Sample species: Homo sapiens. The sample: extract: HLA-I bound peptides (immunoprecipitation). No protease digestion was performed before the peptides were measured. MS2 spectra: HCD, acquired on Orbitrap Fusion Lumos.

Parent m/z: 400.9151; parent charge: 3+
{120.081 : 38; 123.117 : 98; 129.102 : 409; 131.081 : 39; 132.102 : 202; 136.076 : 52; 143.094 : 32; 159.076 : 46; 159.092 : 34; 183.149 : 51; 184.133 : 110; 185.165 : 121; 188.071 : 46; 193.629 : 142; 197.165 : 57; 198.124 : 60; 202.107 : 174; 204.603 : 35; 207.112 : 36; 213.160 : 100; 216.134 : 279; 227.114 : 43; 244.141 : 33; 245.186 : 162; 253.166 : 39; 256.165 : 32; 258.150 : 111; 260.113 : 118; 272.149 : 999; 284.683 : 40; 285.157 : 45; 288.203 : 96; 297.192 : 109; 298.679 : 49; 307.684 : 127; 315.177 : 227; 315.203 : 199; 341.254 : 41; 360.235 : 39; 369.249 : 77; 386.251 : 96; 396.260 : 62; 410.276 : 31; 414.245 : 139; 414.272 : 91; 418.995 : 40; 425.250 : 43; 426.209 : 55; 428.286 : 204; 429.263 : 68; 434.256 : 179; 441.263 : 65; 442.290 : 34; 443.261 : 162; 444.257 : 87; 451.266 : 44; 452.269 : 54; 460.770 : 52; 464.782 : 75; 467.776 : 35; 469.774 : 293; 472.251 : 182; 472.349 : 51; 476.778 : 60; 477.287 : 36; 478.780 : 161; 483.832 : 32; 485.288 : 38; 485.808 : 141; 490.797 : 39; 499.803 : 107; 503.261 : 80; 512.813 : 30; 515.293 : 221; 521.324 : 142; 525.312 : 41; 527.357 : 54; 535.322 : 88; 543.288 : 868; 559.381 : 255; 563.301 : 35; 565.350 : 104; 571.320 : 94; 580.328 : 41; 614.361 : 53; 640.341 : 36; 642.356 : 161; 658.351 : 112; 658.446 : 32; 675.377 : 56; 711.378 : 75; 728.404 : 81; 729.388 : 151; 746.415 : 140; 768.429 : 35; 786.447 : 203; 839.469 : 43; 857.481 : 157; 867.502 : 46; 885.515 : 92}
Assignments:
y1	132.10
y2	245.19
y4	472.35
y5	559.38
y6	658.45
y10^2	565.35
b2	159.08
b3	315.18
b4	414.25
b5	543.29
b5^2	272.15
b6	642.36
b7	729.39
b8	857.48
b9^2	478.78
b10^2	535.32
b7-18	711.38
b8-18	839.47
b9-18^2	469.77
a2	131.08
a4	386.25
a5	515.29
a6	614.36
internal-VSK-18	297.19
internal-VSK	315.20
internal-KVL	341.25
internal-VSKV	414.27
internal-SKVL	428.29
internal-SRVE	472.25
Peptide: ASRVEVSKVLI
Probability: 99%
Formula: C53H97N15O16 | Monoisotopic mass: 1199.7238 Da | Error: -0.3 ppm | Share of listed intensity explained: 49% | Backbone bonds with an ion: 10 of 10 | From protein: Carbamoyl-phosphate synthase [ammonia], mitochondrial (CPS1, P31327) | Position in protein: 417-427 | Observed mass: 1199.723 Da | Residues whose order the peaks leave open: none